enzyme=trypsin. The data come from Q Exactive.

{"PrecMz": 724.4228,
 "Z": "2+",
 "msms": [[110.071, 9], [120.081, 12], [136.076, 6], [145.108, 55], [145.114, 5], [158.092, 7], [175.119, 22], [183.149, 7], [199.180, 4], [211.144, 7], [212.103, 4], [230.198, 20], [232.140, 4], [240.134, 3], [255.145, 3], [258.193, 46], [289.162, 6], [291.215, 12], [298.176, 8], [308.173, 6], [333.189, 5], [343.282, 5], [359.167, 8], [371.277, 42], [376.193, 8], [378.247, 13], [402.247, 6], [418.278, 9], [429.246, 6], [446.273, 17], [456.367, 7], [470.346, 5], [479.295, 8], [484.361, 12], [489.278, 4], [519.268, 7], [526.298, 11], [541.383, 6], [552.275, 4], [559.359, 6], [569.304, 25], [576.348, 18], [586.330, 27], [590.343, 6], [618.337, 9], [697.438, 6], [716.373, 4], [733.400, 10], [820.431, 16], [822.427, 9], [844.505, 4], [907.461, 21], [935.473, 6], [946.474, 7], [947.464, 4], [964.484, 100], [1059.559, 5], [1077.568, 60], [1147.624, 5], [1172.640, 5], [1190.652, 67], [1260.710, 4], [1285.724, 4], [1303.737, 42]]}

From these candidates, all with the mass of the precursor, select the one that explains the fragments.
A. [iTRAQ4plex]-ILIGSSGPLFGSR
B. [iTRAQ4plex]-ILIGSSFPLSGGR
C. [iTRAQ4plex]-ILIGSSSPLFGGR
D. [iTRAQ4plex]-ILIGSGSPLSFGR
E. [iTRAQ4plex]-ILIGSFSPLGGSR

B, [iTRAQ4plex]-ILIGSSFPLSGGR.

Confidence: 99%
Marked peaks:
175.119,y1
232.140,y2
289.162,y3
376.193,y4
489.278,y5
586.330,y6
733.400,y7
820.431,y8
907.461,y9
964.484,y10
1077.568,y11
1190.652,y12
258.193,b1
371.277,b2
484.361,b3
541.383,b4
158.092,y1-NH3
359.167,y4-NH3
569.304,y6-NH3
716.373,y7-NH3
946.474,y10-H2O
947.464,y10-NH3
1059.559,y11-H2O
1172.640,y12-H2O
697.438,b6-H2O
844.505,b7-H2O
230.198,a1
343.282,a2
456.367,a3
183.149,int. PL-CO
211.144,int. PL
298.176,int. PLS
120.081,F immonium
145.108,intact tag